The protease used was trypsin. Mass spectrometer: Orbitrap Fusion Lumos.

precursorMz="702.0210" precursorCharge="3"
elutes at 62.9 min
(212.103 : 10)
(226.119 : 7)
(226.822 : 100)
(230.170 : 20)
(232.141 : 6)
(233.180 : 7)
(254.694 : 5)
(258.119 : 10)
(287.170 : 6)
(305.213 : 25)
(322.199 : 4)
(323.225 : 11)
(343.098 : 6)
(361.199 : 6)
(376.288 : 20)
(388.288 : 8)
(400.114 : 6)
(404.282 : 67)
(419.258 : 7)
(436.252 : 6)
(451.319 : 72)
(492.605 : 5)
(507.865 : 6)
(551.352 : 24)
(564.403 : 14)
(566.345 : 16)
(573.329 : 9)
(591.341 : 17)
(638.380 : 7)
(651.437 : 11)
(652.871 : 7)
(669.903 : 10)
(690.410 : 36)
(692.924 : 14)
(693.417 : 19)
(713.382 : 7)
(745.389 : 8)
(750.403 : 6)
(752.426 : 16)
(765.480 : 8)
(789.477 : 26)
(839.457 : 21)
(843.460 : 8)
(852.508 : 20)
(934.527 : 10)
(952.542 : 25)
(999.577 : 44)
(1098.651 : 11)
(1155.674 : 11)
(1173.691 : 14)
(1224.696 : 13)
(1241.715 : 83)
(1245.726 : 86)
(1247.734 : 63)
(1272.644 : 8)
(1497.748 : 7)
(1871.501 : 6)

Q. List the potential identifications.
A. [TMTpro]-NATVVWDDADM[Oxidation]DK[TMTpro] (firm, 99%)

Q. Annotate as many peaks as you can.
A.
| m/z | ion |
|---|---|
| 451.319 | y1 |
| 566.345 | y2 |
| 713.382 | y3 |
| 419.258 | b1 |
| 591.341 | b3 |
| 690.410 | b4 |
| 789.477 | b5 |
| 573.329 | b3-H2O |
| 305.213 | tag ion |
Another precursor seems to contribute: [TMTpro]-VFSNSIK[TMTpro], charge 2, m/z 701.93; its peaks: b2 551.352, y2 564.403, b3 638.380, y3 651.437, b4 752.426, y4 765.480, b5 839.457, y5 852.508, b6 952.542, y6 999.577